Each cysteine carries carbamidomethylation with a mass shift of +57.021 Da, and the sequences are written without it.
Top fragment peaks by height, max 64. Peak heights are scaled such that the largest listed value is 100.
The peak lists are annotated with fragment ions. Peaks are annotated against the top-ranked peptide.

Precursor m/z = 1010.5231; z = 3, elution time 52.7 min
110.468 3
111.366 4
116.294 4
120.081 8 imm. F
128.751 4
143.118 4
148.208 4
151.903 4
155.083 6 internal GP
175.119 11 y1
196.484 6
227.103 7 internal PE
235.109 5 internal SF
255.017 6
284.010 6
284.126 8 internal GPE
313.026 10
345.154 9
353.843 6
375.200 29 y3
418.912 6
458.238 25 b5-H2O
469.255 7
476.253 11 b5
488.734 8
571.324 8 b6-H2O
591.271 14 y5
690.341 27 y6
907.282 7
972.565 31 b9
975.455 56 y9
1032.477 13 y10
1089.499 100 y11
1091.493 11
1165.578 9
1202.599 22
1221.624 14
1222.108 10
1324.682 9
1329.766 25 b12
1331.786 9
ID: AGISFIINRPFLGPESQLGGPGMVTDAER
Posterior probability: 90%
PTMs: none | Elemental formula: C134H213N37O41S | Theoretical neutral mass: 3028.5440 Da

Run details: Taxon: Homo sapiens. The sample was digested using trypsin. Method used for fragmentation: HCD.